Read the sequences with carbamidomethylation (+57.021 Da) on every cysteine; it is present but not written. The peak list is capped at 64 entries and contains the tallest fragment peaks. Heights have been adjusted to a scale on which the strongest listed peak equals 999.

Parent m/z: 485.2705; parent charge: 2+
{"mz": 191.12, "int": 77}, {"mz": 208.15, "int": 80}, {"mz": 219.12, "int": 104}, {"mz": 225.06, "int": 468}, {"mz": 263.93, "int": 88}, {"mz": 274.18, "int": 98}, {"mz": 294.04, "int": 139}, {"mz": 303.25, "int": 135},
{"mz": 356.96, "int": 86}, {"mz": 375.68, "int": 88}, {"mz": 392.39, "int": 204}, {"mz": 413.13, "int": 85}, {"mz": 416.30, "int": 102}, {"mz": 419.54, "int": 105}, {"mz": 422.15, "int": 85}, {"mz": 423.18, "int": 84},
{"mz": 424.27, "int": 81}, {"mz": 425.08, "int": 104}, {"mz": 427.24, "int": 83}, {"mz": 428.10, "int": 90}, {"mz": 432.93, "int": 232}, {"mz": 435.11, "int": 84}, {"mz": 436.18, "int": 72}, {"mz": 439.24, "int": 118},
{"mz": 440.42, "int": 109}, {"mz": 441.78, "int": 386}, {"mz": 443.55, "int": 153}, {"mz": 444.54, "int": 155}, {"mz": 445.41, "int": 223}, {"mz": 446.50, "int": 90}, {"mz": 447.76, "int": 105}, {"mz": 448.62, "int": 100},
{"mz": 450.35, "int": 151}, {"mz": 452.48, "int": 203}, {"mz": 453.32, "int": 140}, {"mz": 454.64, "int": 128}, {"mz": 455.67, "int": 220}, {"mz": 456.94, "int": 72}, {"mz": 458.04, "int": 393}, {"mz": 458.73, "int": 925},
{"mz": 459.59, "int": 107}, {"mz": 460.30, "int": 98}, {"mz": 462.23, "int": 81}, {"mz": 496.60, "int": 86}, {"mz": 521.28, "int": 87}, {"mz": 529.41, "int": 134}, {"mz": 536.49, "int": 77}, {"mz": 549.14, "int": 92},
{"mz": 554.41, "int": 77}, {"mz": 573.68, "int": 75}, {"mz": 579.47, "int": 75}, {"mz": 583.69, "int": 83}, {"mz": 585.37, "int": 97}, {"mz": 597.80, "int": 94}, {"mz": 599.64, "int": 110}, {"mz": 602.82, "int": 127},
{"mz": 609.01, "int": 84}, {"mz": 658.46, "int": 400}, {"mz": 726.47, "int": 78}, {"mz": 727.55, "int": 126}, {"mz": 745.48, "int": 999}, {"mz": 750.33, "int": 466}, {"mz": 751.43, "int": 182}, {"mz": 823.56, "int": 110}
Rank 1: SHSELLK[+27.9949]K, 0.85
Mods: formylation on K7; Elemental formula: C42H72N12O14; Monoisotopic mass: 968.5291 Da; Bond coverage: 7 of 7; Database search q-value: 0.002; Stretches of unproven order: none
Assigned peaks: y2 +K[+27.9949]K (303.25), y3 +L (416.30), y4 +L (529.41), y5 +E (658.46), y6 +S (745.48), y7^2+ +H (441.78), b2 +SH (225.06), b5 +SEL (554.41), b7 +LK[+27.9949] (823.56), b2-17 (208.15)

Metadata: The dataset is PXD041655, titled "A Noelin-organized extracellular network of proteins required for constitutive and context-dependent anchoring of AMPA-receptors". The study's record names Mus musculus and Rattus norvegicus. The sample: method: Orbitrap Elite, nanoLC-MS/MS, CID top-10, positive; genotype: wild type; treatment: affinity purification with anti-GluA1-4 antibody mix. Protein digestion was performed with trypsin. The method of fragmentation was CID. Fragments were measured at unit resolution, so match them within 0.5 m/z.